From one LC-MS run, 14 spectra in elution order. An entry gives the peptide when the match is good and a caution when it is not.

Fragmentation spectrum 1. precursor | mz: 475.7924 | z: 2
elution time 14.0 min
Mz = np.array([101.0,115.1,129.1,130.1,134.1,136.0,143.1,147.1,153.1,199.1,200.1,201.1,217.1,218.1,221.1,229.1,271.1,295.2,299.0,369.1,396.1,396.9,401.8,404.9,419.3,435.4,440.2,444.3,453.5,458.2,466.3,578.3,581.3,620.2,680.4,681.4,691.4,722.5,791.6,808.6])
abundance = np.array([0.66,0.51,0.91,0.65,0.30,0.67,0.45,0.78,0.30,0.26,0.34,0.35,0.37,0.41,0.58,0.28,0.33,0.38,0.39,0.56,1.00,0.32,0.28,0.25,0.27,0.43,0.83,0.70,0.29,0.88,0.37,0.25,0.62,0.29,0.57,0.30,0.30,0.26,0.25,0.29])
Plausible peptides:
1) AAQVHALLK, probability 99%
Precursor mass error: -0.7 ppm; Neutral mass: 949.570 Da
Fragment ions:
ion	m/z
a2	115.1
y1-H2O	129.1
b2	143.1
y1	147.1
b3	271.1
y7²⁺	404.9
y8²⁺	440.2
y4	444.3
b6	578.3
y5	581.3
y6	680.4
y6 isotope	681.4
b7	691.4
y7	808.6

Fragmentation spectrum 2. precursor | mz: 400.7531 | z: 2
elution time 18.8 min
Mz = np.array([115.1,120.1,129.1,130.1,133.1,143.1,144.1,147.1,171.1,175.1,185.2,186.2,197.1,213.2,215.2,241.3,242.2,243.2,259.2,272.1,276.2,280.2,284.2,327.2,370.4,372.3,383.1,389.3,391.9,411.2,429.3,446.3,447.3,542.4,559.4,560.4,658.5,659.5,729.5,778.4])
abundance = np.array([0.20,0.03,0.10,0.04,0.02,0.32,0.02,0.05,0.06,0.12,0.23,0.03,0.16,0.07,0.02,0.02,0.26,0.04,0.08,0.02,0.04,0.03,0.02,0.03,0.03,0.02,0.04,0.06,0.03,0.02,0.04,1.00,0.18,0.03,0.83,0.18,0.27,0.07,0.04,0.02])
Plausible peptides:
1) AAVIGLTR, probability 99%
Precursor mass error: +0.1 ppm; Neutral mass: 799.492 Da
Fragment ions:
ion	m/z
a2	115.1
b2	143.1
y1	175.1
b3	242.2
y2-NH3	259.2
y2	276.2
y5²⁺	280.2
y3-NH3	372.3
y3	389.3
precursor-H2O²⁺	391.9
y4-NH3	429.3
y4	446.3
y4 isotope	447.3
y5-NH3	542.4
y5	559.4
y5 isotope	560.4
y6	658.5
y6 isotope	659.5
y7	729.5

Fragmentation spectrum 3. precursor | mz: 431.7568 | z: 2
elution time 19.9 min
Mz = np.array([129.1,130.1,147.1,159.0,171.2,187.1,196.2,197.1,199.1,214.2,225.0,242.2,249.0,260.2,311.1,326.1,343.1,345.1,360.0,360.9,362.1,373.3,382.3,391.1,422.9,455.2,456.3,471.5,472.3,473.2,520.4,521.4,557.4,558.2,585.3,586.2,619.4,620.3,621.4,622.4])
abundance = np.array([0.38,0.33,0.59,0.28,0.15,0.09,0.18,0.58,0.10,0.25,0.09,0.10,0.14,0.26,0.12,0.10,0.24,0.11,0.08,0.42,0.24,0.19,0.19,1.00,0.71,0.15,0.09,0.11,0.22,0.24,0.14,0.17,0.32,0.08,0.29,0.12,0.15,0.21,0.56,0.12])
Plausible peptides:
1) QITM(ox)LIK, probability 99%
Precursor mass error: -0.4 ppm; Neutral mass: 861.499 Da
Fragment ions:
ion	m/z
y1-H2O	129.1
y1	147.1
a2	214.2
b2-NH3	225.0
b2	242.2
y2	260.2
b3-NH3	326.1
b3	343.1
y3	373.3
precursor-H2O²⁺	422.9
b4-H2O	472.3
b4-NH3	473.2
y4	520.4
b5-H2O	585.3
b5-H2O isotope	586.2
y5	621.4
y5 isotope	622.4

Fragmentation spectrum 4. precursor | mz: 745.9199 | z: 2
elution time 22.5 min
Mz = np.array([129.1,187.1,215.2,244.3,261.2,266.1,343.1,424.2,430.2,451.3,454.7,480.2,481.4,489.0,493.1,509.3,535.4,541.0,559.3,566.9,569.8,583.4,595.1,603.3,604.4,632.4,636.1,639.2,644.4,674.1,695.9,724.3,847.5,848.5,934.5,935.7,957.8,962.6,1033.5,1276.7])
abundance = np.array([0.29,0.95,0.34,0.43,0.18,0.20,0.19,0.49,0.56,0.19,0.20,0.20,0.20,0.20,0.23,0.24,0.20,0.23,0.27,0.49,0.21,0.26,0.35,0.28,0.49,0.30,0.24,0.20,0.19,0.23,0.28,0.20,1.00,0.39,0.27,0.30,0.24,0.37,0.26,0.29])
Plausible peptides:
1) TLSGGLDPGALHKPK, probability 99%
Precursor mass error: -0.0 ppm; Neutral mass: 1489.825 Da
Fragment ions:
ion	m/z
y1-H2O	129.1
a2	187.1
b2	215.2
y2	244.3
y8²⁺	424.2
y4	509.3
y11²⁺	566.9
y12²⁺	595.1
y5-H2O	604.4
b7	644.4
y14²⁺	695.9
y8	847.5
y8 isotope	848.5
y9	962.6
y13	1276.7

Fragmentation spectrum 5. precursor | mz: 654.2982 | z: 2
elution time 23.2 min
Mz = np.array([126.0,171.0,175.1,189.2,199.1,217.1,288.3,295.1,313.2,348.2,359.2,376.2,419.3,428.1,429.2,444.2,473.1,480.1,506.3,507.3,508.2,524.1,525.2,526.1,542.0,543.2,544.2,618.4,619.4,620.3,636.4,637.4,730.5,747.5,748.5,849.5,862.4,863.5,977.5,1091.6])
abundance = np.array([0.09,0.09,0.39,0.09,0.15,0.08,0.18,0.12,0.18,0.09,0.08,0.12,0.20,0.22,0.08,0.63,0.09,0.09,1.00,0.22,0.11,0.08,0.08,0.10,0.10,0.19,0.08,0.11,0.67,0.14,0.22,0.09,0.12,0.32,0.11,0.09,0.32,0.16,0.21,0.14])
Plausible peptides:
1) ESNDDQISMIR, probability 99%
Precursor mass error: -0.4 ppm; Neutral mass: 1306.582 Da
Fragment ions:
ion	m/z
y1	175.1
a2	189.2
b2-H2O	199.1
b2	217.1
y2	288.3
b3-H2O	313.2
y3	419.3
b4-H2O	428.1
y4	506.3
y4 isotope	507.3
b5-H2O	543.2
y5	619.4
y5 isotope	620.3
y6-NH3	730.5
y6	747.5
y6 isotope	748.5
y7	862.4
y7 isotope	863.5
y8	977.5
y9	1091.6

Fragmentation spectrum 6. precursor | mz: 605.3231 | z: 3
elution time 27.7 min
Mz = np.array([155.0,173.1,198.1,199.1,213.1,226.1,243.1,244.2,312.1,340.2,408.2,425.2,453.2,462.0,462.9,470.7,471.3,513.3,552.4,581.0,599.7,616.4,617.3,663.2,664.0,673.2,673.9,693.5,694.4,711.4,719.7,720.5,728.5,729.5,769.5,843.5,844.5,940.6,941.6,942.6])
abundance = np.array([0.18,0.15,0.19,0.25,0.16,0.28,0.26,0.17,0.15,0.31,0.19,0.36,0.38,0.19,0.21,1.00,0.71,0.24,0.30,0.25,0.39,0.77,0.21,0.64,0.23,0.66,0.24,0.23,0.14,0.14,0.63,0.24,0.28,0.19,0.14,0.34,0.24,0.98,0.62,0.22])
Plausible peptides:
1) QNNIIAGYPDNTLRPK, probability 99%
Precursor mass error: -0.4 ppm; Neutral mass: 1812.947 Da
Fragment ions:
ion	m/z
b2-NH3 or y2-H2O	226.1
b2	243.1
b3-NH3	340.2
b4-NH3	453.2
y8-H2O²⁺	462.0
y8²⁺	470.7
y4	513.3
y9²⁺	552.4
y10²⁺	581.0
precursor-H2O³⁺	599.7
y11²⁺	616.4
y12²⁺	673.2
b7-H2O	693.5
b7	711.4
y6	728.5
y7	843.5
y8	940.6
y8 isotope	941.6

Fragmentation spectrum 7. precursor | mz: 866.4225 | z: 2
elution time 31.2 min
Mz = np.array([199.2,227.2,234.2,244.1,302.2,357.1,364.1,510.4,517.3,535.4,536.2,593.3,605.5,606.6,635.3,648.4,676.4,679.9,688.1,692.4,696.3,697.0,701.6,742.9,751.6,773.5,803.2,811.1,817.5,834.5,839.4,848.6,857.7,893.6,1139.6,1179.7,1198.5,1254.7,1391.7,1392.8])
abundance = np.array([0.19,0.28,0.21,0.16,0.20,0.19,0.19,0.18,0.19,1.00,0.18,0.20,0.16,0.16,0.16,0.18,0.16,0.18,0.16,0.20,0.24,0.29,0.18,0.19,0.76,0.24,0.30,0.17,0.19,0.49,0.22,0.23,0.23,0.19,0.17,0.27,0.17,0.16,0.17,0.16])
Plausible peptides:
1) LVQHDMDASSLPGFSK, probability 99%
Precursor mass error: +0.4 ppm; Neutral mass: 1730.830 Da
Fragment ions:
ion	m/z
y2	234.2
y5-H2O	517.3
y5	535.4
y5 isotope	536.2
b5	593.3
y6	648.4
b13²⁺	676.4
y13²⁺ or a6	696.3
y14-H2O²⁺	751.6
b7	839.4
precursor-H2O²⁺	857.7
y9	893.6
y11	1139.6
b11-H2O	1179.7
y12	1254.7
y13	1391.7
y13 isotope	1392.8

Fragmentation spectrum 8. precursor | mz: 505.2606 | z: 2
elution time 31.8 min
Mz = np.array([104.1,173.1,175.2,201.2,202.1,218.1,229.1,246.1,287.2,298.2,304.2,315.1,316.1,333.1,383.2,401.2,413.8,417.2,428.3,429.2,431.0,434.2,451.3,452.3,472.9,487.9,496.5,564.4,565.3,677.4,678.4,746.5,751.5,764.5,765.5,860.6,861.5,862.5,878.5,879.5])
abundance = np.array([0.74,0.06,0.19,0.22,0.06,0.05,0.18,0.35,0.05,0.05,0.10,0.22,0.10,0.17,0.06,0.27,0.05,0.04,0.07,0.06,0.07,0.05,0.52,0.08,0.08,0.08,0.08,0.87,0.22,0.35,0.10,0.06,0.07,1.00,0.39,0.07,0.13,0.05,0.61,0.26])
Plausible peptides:
1) MNSLLFER, probability 99%
Precursor mass error: +0.4 ppm; Neutral mass: 1008.507 Da
Fragment ions:
ion	m/z
y1	175.2
a2	218.1
b2-NH3	229.1
b2	246.1
y2-NH3	287.2
y2	304.2
b3-H2O	315.1
b3	333.1
b4-H2O	428.3
y3-NH3	434.2
y3	451.3
y3 isotope	452.3
precursor-H2O²⁺	496.5
y4	564.4
y4 isotope	565.3
y5	677.4
y5 isotope	678.4
y6-H2O	746.5
y6	764.5
y6 isotope	765.5
y7-H2O	860.6
y7-NH3	861.5
y7-NH3 isotope	862.5
y7	878.5
y7 isotope	879.5

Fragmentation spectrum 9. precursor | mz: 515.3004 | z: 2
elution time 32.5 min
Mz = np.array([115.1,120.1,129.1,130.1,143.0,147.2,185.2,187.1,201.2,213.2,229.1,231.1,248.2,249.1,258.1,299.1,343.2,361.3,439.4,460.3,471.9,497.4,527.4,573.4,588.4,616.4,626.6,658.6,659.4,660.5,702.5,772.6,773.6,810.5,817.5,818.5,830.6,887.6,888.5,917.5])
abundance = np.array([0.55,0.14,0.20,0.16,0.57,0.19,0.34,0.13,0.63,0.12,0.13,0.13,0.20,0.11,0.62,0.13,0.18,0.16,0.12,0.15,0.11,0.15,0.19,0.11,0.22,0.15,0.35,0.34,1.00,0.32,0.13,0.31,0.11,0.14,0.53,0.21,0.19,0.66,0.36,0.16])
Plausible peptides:
1) AADIANILTK, probability 99%
Precursor mass error: -0.4 ppm; Neutral mass: 1028.586 Da
Fragment ions:
ion	m/z
a2	115.1
y1-H2O	129.1
b2	143.0
y1	147.2
y2-NH3	231.1
y2	248.2
b3	258.1
a4 or y3-H2O	343.2
y3	361.3
y5	588.4
y6	659.4
y6 isotope	660.5
y7	772.6
y7 isotope	773.6
y8	887.6
y8 isotope	888.5

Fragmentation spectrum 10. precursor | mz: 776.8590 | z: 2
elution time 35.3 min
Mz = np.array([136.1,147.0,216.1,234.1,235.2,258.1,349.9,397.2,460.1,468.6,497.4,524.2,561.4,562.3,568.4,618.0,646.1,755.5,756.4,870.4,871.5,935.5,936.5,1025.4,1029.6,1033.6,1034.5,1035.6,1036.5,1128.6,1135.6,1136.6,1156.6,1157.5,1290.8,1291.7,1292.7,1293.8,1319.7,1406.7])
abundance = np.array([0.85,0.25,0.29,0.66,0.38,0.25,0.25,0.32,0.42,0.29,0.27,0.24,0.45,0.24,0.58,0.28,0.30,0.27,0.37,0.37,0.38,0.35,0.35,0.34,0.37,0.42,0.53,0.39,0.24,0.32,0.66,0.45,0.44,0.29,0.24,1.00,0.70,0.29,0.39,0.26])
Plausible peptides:
1) VYQDRFESMYSK, probability 99%
Precursor mass error: +0.4 ppm; Neutral mass: 1551.703 Da
Fragment ions:
ion	m/z
immonium Y	136.1
y1	147.0
y2-H2O	216.1
y2	234.1
y3	397.2
y8²⁺	524.2
y10²⁺	646.1
b8	1025.4
b9	1156.6
b9 isotope	1157.5
y10	1290.8
b10	1319.7
b11	1406.7

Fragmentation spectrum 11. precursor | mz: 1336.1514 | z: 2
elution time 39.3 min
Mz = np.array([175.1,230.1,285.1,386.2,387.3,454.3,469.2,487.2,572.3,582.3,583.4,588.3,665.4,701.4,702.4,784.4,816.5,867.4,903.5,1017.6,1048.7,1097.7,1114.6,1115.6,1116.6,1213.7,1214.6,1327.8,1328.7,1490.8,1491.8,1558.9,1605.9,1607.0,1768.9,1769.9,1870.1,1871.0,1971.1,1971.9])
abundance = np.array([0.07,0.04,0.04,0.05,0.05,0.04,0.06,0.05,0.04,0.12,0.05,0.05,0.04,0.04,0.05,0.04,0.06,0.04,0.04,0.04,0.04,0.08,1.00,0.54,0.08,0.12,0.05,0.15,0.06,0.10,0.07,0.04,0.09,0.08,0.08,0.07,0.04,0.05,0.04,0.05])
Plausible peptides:
1) TGVQTLTTTYDYNVPNSNNNSLVR, probability 99%
Precursor mass error: -0.1 ppm; Neutral mass: 2670.288 Da
Fragment ions:
ion	m/z
y1	175.1
a3	230.1
b4	386.2
b5-H2O	469.2
b5	487.2
a6	572.3
b6-H2O	582.3
y5	588.3
b7	701.4
y6	702.4
b8-H2O	784.4
y7	816.5
y9	1017.6
b10-H2O	1048.7
y10-NH3	1097.7
y10	1114.6
y10 isotope	1115.6
y11	1213.7
y11 isotope	1214.6
y13	1490.8
y13 isotope	1491.8
y14	1605.9
y14 isotope	1607.0
y16	1870.1
y16 isotope	1871.0
y17	1971.1
y17 isotope	1971.9

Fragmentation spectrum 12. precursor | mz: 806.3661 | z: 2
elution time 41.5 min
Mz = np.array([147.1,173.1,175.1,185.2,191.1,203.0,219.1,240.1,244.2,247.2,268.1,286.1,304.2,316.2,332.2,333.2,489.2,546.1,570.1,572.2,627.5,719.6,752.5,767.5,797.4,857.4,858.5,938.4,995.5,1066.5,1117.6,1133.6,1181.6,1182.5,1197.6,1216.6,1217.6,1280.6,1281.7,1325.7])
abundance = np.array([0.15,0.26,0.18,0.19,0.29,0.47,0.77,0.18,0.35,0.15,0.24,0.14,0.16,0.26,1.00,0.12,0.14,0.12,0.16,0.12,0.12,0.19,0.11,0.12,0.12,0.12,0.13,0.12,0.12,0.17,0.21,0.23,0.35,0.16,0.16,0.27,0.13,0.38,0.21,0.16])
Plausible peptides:
1) M(ox)AIVDADLMM(ox)NMPK, probability 50%
2) M(ox)AIVDADLM(ox)MNMPK, probability 45%
The doubt is over which residue is modified.
Neutral mass: 1610.718 Da
Fragment ions (best match):
ion	m/z
y1	147.1
a2	191.1
b2	219.1
y2	244.2
a3	304.2
b3	332.2
y4 or y8-H2O²⁺	489.2
y6	767.5
precursor-H2O²⁺	797.4
y8	995.5
y9	1066.5
y10	1181.6
y10 isotope	1182.5
y11	1280.6
y11 isotope	1281.7

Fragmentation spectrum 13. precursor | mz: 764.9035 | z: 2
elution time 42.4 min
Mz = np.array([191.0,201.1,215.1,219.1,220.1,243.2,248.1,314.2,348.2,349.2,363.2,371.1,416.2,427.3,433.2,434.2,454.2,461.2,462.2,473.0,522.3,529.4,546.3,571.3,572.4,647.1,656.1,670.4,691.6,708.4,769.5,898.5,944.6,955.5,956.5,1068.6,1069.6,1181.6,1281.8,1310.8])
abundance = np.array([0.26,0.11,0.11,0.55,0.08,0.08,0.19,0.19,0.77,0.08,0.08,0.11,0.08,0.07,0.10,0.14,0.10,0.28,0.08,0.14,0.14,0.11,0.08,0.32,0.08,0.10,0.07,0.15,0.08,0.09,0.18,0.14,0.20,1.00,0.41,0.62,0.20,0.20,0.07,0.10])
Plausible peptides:
1) FAELLGEVVHADTK, probability 99%
Precursor mass error: -0.6 ppm; Neutral mass: 1527.792 Da
Fragment ions:
ion	m/z
a2	191.0
b2-H2O	201.1
b2	219.1
y2	248.1
b3	348.2
y3	363.2
y4-H2O	416.2
a4	433.2
y4	434.2
b4	461.2
b4 isotope	462.2
a5	546.3
y5	571.3
y5 isotope	572.4
y12-H2O²⁺	647.1
y12²⁺	656.1
y6	670.4
y13²⁺	691.6
y7	769.5
y8	898.5
y9	955.5
y9 isotope	956.5
y10	1068.6
y10 isotope	1069.6
y11	1181.6
b12	1281.8
y12	1310.8

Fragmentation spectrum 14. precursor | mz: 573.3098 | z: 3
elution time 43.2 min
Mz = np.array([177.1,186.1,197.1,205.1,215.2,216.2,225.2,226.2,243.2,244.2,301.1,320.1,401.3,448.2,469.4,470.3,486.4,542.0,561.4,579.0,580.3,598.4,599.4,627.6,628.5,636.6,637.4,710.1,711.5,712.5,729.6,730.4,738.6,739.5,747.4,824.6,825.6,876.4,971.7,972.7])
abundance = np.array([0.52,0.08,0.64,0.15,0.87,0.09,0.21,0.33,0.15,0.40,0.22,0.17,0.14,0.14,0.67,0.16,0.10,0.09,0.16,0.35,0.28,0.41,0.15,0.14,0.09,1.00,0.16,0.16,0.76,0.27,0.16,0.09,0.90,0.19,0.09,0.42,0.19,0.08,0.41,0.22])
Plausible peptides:
1) EIGFDGQFLIEPKPK, probability 99%
Precursor mass error: -0.6 ppm; Neutral mass: 1716.908 Da
Fragment ions:
ion	m/z
a2	215.2
b2-H2O	225.2
y2-H2O	226.2
b2	243.2
y2	244.2
y4	469.4
y4 isotope	470.3
y8²⁺	486.4
y10²⁺	579.0
y5	598.4
y5 isotope	599.4
y11-H2O²⁺	627.6
y11²⁺	636.6
y12²⁺	710.1
y6	711.5
y6 isotope	712.5
y13²⁺	738.6
b7	747.4
y7	824.6
y7 isotope	825.6
b8-H2O	876.4
y8	971.7
y8 isotope	972.7

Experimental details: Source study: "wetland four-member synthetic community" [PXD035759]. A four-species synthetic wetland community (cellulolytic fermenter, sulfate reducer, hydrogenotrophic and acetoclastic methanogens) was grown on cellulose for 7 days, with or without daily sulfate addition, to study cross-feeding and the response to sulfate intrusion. Sample details: organism: Ruminiclostridium cellulolyticum + Desulfovibrio vulgaris + Methanospirillum hungatei + Methanosaeta concilii; strain: H10 + Hildenborough + JF-1 + GP6; material: cells (quad-culture cell pellet); medium: modified VM medium with 10 g/L cellulose. Proteins were proteolysed with trypsin. MS instrument: LTQ Orbitrap Elite | fragmentation: HCD. Low-resolution MS/MS; allow 0.5 m/z on fragment masses.